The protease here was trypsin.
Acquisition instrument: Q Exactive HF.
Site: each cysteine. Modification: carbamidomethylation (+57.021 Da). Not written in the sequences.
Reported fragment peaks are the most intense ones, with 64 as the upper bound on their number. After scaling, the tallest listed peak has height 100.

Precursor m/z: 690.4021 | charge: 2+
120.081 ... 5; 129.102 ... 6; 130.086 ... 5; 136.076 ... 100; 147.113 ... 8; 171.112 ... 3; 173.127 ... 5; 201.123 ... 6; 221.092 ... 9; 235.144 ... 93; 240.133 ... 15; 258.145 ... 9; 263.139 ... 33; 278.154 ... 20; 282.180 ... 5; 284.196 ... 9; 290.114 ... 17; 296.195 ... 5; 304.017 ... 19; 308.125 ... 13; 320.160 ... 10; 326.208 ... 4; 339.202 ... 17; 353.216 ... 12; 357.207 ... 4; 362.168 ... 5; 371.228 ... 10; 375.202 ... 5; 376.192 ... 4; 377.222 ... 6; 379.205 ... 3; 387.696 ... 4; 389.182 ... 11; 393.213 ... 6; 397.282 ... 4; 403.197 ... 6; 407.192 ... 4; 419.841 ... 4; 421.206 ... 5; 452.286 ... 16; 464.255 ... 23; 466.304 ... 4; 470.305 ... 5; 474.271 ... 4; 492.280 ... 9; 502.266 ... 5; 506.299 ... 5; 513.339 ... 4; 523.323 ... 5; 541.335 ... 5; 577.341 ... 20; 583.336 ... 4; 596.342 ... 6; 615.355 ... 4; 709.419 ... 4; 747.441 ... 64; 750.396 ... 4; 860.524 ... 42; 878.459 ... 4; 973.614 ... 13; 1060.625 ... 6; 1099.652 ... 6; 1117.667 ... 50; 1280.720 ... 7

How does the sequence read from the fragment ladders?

Precursor m/z 690.4021 at 2+ works out to 1378.790 Da neutral mass.

y ions: C-terminus first, starting mass water plus a proton (19.018):
y1 147.113: +128.095 = K
y2 278.154: +131.041 = M
y3 377.222: +99.068 = V
y4 464.255: +87.033 = S
y5 577.341: +113.086 = L/I
y7 747.441: +170.100 = possibly A + V, or G + L/I (order not shown)
y8 860.524: +113.083 = L/I
y9 973.614: +113.090 = L/I
y11 1117.667: +144.053 = possibly G + S (order not shown)
y12 1280.720: +163.053 = Y
From the last y ion to the whole peptide (MH+): 99.08 = V

b series, read from the N-terminus, beginning at a proton (1.007):
b2 263.139: +262.132 = possibly V + Y (order not shown)
b3 320.160: +57.021 = G
b4 407.192: +87.032 = S

Partial sequence: VYGSLL<gap 170.100>LSVMK. Mass does not tell L from I, so L stands for either.

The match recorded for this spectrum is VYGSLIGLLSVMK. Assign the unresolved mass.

GL weighs 170.106, for the gap of 170.100.
Peptide mass: 1378.789 Da (calculated).

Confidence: confident, 99%
Peak assignments: y1-18 (129.102), y1-17 (130.086), immonium Y (136.076), y1 (147.113), internal-IG (171.112), internal-SL-28 (173.127), internal-SL (201.123), internal-YG (221.092), a2 (235.144), internal-GSL-18 (240.133), internal-GSL (258.145), b2 (263.139), y2 (278.154), internal-LIG (284.196), internal-YGS-18 (290.114), internal-YGS (308.125), b3 (320.160), internal-GSLI (371.228), y3 (377.222), b4-18 (389.182), internal-LIGL (397.282), b4 (407.192), internal-YGSL (421.206), y4 (464.255), b5-18 (502.266), y5 (577.341), b6-18 (615.355), y7 (747.441), y8 (860.524), y9 (973.614), y11-18 (1099.652), y11 (1117.667), y12 (1280.720)